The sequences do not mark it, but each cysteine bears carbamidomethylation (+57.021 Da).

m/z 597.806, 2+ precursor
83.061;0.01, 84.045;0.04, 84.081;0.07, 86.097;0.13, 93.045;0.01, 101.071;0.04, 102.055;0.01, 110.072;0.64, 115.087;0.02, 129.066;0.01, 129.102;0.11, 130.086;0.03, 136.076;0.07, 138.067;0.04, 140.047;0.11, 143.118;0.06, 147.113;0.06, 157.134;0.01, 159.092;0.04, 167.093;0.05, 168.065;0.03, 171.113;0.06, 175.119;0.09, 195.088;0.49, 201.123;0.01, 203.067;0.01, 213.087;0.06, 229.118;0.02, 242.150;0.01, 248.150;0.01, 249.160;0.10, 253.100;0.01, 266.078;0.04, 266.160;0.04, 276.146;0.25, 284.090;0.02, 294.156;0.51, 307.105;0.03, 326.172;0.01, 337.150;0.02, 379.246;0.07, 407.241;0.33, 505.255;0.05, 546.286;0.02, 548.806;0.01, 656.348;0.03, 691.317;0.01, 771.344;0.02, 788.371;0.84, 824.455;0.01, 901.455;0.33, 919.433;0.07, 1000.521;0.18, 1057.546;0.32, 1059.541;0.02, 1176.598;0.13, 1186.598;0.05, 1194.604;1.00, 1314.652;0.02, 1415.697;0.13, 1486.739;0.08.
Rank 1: HGVLPGECAVR
How sure: 99%
Could also be: none found
PTMs: only the fixed ones; Formula: C50H83N17O15S; Calculated mass: 1193.5975 Da; Bonds covered: 7 of 10; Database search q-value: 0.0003; Measured neutral mass: 1193.597 Da; Order not fixed by the main ion series: G6-E7, C8-V10
Annotation:
ion	m/z
y1	175.119
y4	505.255
y6	691.317
y7	788.371
y8	901.455
y9	1000.521
y10	1057.546
b2	195.088
b3	294.156
b4	407.241
y7-17	771.344
b3-18	276.146
a2	167.093
a3	266.160
a4	379.246
parent	1194.604
int AV-28	143.118
int AV	171.113
immonium E-18	84.045
immonium L/I	86.097
immonium E	102.055
immonium H	110.072

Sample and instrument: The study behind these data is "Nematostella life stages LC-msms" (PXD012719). This sample is of Nematostella vectensis origin. Peptides were generated by digestion with trypsin. MS instrument: Q Exactive. Fragments with a clear isotope pattern were recalculated as singly charged ions.